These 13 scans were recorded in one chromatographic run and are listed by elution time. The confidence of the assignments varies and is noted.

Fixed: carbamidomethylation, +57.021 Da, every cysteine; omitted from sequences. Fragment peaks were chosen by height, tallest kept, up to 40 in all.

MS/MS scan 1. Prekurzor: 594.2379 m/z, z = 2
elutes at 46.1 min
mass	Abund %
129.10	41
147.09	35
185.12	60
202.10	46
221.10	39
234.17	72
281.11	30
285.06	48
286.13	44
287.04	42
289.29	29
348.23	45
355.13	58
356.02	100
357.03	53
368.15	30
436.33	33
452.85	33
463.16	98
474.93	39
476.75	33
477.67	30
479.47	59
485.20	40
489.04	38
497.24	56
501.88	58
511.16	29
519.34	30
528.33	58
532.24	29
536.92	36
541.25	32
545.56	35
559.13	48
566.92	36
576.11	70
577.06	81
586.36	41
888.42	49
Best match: SNS[Phospho]NELDNSK (95%)
Modified residues: phosphorylation on S3 | Chemical formula: C42H71N14O24P | Share of listed intensity explained: 26% | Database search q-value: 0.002
Marked peaks: y4 (463.16) | y2 (234.17) | b2-NH3 (185.12) | y8-H3PO4 (888.42) | b2 (202.10) | y3 (348.23) | y1-H2O (129.10) | precursor-H3PO4(2+) (545.56) | y1 (147.09)

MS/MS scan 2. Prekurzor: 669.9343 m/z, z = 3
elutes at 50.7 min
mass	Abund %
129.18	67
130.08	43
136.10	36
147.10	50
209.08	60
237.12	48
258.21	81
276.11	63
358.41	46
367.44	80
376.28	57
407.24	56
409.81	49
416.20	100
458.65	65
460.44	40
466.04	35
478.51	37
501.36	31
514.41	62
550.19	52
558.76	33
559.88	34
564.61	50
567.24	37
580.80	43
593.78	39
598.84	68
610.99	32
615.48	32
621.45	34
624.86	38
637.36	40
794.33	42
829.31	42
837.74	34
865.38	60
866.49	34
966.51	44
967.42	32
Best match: HVSRS[Phospho]S[Phospho]DITANDSSDEK (40%); or HVS[Phospho]RSS[Phospho]DITANDSSDEK (35%); or HVS[Phospho]RS[Phospho]SDITANDSSDEK (20%)
The doubt is over which residue is modified.
Marked peaks for the leading candidate: b7-H3PO4(2+) (416.20) | y2 (276.11) | a2 (209.08) | y8 (865.38) | y1 (147.10) | b2 (237.12) | y9 (966.51) | y7 (794.33) | precursor-H3PO4(3+) (637.36) | y8 iso1 (866.49) | y9 iso1 (967.42)

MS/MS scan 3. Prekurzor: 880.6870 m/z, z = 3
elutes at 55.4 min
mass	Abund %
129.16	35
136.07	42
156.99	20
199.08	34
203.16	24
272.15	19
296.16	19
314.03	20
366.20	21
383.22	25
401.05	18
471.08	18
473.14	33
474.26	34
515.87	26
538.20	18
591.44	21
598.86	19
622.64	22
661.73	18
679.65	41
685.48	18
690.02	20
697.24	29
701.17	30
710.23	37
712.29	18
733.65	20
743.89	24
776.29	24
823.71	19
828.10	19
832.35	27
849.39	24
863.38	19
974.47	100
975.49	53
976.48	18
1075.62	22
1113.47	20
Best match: SDSESDEESDES[Phospho]STTPTDSTPTKK (25%); or SDSESDEESDESS[Phospho]TTPTDSTPTKK (25%); or SDSESDEES[Phospho]DESSTTPTDSTPTKK (15%); or SDSESDEESDESST[Phospho]TPTDSTPTKK (10%)
The doubt is over which residue is modified.
Marked peaks for the leading candidate: y9 (974.47) | y9 iso1 (975.49) | y1-H2O (129.16) | y4 (473.14) | y16-H3PO4(2+) (832.35) | y7 (776.29) | b2 (203.16) | y10 (1075.62) | b3-H2O (272.15) | y10(2+) (538.20) | b4-H2O (401.05) | y19(3+) (712.29)

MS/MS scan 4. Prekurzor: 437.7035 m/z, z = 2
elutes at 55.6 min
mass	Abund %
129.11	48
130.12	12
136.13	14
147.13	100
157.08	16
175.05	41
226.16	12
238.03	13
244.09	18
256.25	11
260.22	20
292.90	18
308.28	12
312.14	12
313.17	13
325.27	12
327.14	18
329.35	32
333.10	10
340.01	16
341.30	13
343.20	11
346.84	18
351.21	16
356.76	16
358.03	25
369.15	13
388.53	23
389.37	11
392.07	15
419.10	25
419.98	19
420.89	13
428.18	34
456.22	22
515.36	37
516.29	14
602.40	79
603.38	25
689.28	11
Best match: SSSS[Phospho]VSLK (65%); or SSS[Phospho]SVSLK (20%); or SSSSVS[Phospho]LK (10%)
The doubt is over which residue is modified.
Marked peaks for the leading candidate: y1 or a2 (147.13) | y6-H3PO4 (602.40) | y1-H2O (129.11) | b2 (175.05) | y5-H3PO4 (515.36) | y6-H3PO4 iso1 (603.38) | y2 (260.22) | b3-H2O (244.09) | b2-H2O (157.08) | y5-H3PO4 iso1 (516.29) | y7-H3PO4 (689.28)

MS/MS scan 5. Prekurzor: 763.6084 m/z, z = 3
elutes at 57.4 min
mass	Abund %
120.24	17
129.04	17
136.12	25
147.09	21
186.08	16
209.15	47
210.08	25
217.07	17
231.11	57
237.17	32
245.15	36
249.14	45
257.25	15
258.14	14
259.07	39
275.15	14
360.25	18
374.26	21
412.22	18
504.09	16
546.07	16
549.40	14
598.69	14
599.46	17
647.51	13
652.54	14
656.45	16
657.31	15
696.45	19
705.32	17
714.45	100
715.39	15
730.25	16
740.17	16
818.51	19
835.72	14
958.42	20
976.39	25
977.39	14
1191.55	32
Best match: EFDEDEDDGYDS[Phospho]NEHHQK (90%)
Modified residues: phosphorylation on S12 | Chemical formula: C90H122N25O44P | Share of listed intensity explained: 39%
Marked peaks: a2 (249.14) | b2-H2O (259.07) | y8-H3PO4 (976.39) | imm(Y) (136.12) | y1 (147.09) | y13-H2O(2+) (818.51) | y11-H2O(2+) (696.45) | y3 (412.22) | imm(F) (120.24) | y1-H2O (129.04) | y11(2+) (705.32) | b12-H2O(2+) (740.17) | y11-H3PO4(2+) (656.45) | y2-H2O (257.25) | y2 (275.15) | y4 (549.40) | y8-H3PO4 iso1 (977.39) | y14-H3PO4(2+) (835.72)

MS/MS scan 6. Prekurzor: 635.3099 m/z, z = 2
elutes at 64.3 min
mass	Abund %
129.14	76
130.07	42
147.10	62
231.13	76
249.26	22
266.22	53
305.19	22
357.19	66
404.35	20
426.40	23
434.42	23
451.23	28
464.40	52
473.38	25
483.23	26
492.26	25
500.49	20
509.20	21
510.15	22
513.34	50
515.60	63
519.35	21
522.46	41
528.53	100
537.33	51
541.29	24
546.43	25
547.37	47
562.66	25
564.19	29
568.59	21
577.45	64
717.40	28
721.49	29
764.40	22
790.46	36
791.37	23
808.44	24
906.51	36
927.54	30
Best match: KHS[Phospho]LVTS[Phospho]PLK (75%); or KHSLVT[Phospho]S[Phospho]PLK (15%); or KHS[Phospho]LVT[Phospho]SPLK (10%)
The doubt is over which residue is modified.
Marked peaks for the leading candidate: y1-H2O (129.14) | y3 (357.19) | y1 (147.10) | b2 (266.22) | b9-H3PO4(2+) (513.34) | b5-H3PO4 (547.37) | y9-H3PO4(2+) (522.46) | y8-H3PO4 (906.51) | b4 (546.43) | y4-H3PO4 (426.40) | b2-NH3 (249.26)

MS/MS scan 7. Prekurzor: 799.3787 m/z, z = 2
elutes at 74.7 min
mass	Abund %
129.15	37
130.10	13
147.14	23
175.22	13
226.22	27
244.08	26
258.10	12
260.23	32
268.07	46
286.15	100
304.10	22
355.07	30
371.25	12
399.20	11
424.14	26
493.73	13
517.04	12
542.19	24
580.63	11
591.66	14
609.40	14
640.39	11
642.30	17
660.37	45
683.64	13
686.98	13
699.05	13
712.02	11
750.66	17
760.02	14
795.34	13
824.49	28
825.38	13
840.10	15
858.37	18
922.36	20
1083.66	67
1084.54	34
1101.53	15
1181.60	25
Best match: DSTIPKES[Phospho]PSTDLK (98%)
Modified residues: phosphorylation on S8 | Chemical formula: C64H109N16O29P | Share of listed intensity explained: 50% | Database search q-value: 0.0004
Marked peaks: b3-H2O (286.15) | y10-H3PO4 (1083.66) | y6 (660.37) | y1-H2O (129.15) | y9 (1084.54) | y2 (260.23) | y10 (1181.60) | y1 (147.14) | b3 (304.10) | y8-H3PO4 (858.37) | precursor-H3PO4(2+) (750.66) | b6 (642.30) | a2 (175.22) | b4-H2O (399.20)

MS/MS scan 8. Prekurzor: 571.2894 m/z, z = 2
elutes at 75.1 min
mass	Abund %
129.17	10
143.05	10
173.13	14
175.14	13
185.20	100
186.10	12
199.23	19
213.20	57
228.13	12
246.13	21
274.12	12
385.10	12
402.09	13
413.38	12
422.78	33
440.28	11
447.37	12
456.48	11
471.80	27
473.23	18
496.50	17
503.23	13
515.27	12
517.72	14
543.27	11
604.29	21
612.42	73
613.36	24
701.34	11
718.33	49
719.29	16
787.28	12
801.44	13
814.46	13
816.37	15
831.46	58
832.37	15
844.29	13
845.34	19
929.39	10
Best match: VLLNTTSS[Phospho]AR (70%); or VLLNTTS[Phospho]SAR (20%); or VLLNTT[Phospho]SSAR (5%)
The doubt is over which residue is modified.
Marked peaks for the leading candidate: a2 (185.20) | y8-H3PO4 (831.46) | b2 (213.20) | y7-H3PO4 (718.33) | y2 (246.13) | y6-H3PO4 (604.29) | y7-H3PO4 iso1 (719.29) | y8-H3PO4 iso1 (832.37) | y7 (816.37) | y5-H3PO4 (503.23) | y4-H3PO4 (402.09) | y1 (175.14) | y3 (413.38) | y2-H2O (228.13) | b4 (440.28) | y8 (929.39)

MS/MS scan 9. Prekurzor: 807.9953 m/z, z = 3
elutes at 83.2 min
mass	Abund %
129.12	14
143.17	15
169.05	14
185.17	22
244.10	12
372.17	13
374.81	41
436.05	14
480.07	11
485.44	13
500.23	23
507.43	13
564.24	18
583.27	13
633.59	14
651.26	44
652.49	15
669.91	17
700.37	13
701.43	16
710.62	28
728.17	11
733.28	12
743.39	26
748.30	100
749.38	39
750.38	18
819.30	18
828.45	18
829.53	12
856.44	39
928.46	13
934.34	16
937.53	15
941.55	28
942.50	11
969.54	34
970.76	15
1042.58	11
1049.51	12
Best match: VANEETDTAT[Phospho]FNDDAPSGATCR (40%); or VANEET[Phospho]DTATFNDDAPSGATCR (30%); or VANEETDT[Phospho]ATFNDDAPSGATCR (20%)
The doubt is over which residue is modified.
Marked peaks for the leading candidate: y7 (748.30) | y6 (651.26) | y7(2+) (374.81) | y7 iso1 (749.38) | y8 (819.30) | y5 (564.24) | y9 (934.34) | a2 or b3(2+) (143.17) | y3 (436.05) | y10 (1049.51)

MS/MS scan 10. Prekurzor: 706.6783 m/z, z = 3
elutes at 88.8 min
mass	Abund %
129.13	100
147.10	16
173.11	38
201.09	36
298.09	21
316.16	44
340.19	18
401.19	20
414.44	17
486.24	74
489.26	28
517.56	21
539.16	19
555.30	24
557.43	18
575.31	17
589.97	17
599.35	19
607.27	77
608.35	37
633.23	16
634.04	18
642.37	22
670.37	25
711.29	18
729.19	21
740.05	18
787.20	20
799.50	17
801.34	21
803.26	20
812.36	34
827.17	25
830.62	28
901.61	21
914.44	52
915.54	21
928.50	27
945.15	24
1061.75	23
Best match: LSDIKLEDFETSSS[Phospho]PNKK (95%)
Modified residues: phosphorylation on S14 | Chemical formula: C88H145N22O36P | Share of listed intensity explained: 51%
Marked peaks: y1-H2O (129.13) | y4 (486.24) | b8 (914.44) | b3 (316.16) | a2 (173.11) | b2 (201.09) | y8 (928.50) | b6 (670.37) | y5-H3PO4 (555.30) | y6-H3PO4 or a6 (642.37) | b3-H2O (298.09) | b8 iso1 (915.54) | a4 (401.19) | b5 (557.43) | b7 (799.50) | y7(2+) (414.44) | y1 (147.10)

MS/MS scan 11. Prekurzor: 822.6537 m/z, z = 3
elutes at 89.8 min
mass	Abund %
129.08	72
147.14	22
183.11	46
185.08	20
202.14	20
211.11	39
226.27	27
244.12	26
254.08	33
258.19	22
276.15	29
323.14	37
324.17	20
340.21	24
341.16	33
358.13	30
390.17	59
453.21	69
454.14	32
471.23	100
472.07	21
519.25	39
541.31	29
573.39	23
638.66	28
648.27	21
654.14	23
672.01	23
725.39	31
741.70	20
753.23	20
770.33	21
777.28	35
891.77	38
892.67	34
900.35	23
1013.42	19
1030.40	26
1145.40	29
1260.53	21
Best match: DNKLPLS[Phospho]NENDS[Phospho]SDEEENEK (55%); or DNKLPLS[Phospho]NENDSS[Phospho]DEEENEK (35%); or DNKLPLSNENDS[Phospho]S[Phospho]DEEENEK (10%)
The doubt is over which residue is modified.
Marked peaks for the leading candidate: b4 (471.23) | y1-H2O (129.08) | b4-H2O (453.21) | y3 (390.17) | y4 (519.25) | y6 (777.28) | b6(2+) or b3-NH3 (341.16) | b3 (358.13) | y2 (276.15) | b3-H2O (340.21) | y2-H2O (258.19) | y1 (147.14) | b4 iso1 (472.07) | y5 (648.27) | a2 (202.14) | y12(2+) (753.23)

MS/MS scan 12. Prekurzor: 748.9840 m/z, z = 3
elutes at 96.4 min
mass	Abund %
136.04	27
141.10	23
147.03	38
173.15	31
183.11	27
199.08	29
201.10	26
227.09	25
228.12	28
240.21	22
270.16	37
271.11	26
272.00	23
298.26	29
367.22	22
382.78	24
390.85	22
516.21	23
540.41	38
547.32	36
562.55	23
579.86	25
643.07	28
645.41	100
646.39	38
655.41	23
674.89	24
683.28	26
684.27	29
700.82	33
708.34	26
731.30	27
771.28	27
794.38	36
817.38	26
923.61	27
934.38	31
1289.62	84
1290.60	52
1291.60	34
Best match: GT[Phospho]SDSLDSIPEEYSHGDEVK (35%); or GTSDS[Phospho]LDSIPEEYSHGDEVK (25%); or GTS[Phospho]DSLDSIPEEYSHGDEVK (20%); or GTSDSLDS[Phospho]IPEEYSHGDEVK (15%)
The doubt is over which residue is modified.
Marked peaks for the leading candidate: y11(2+) (645.41) | y11 (1289.62) | y11 iso1 (1290.60) | y1 (147.03) | y5 (547.32) | y8 (934.38) | y6 (684.27) | y2-H2O or b3-H3PO4 (228.12) | y7 (771.28) | imm(Y) (136.04) | b2-H3PO4 (141.10)

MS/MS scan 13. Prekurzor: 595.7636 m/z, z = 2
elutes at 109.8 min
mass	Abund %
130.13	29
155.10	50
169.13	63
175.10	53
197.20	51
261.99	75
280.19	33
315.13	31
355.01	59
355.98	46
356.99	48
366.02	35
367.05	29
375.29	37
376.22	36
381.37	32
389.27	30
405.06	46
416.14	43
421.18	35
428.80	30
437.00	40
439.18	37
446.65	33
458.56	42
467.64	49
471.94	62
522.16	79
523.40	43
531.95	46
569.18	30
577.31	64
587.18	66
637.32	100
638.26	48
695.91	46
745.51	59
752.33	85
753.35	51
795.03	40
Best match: AS[Phospho]SLDDFISR (50%); or ASS[Phospho]LDDFISR (50%)
The doubt is over which residue is modified.
Marked peaks for the leading candidate: y5 (637.32) | y6 (752.33) | y4 (522.16) | y2 (261.99) | y1 (175.10) | y6 iso1 (753.35) | y5 iso1 (638.26) | b4 (439.18) | y3 (375.29)

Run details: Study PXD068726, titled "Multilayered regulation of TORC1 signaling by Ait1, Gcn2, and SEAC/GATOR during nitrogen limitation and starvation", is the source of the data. Taxonomy: Saccharomyces cerevisiae. Digested with trypsin. Mass spectrometer used: Orbitrap Fusion Lumos. Fragments were measured at unit resolution, so match them within 0.5 m/z.